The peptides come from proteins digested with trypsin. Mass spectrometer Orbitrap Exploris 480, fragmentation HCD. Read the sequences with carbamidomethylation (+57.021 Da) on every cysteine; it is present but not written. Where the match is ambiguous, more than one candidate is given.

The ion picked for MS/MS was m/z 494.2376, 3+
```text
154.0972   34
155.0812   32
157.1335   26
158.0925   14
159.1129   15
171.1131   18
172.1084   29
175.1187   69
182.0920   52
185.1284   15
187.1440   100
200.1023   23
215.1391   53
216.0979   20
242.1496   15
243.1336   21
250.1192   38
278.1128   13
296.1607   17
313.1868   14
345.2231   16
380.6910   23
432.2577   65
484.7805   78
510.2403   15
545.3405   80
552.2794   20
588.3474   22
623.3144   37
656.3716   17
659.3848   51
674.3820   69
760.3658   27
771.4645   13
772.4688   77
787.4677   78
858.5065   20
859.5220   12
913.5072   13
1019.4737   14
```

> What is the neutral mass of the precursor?
The neutral mass is 1479.691 Da, from (m/z − 1.00728) × 3.

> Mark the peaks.
m/z 175.1187: y1 +R
m/z 552.2794: y4 +VYD
m/z 623.3144: y5 +A
m/z 760.3658: y6 +H
m/z 380.6910: y6^2
m/z 1019.4737: y9 +GAM
m/z 510.2403: y9^2
m/z 278.1128: b2 +NY
m/z 158.0925: y1-17
m/z 250.1192: a2

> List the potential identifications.
NYALGAMHAVYDR
Match confidence: very strong, 99%

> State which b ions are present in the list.
b2.

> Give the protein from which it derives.
20S proteasome, A and B subunits (Rmet_1198, Q1LP42), residues 142 to 154.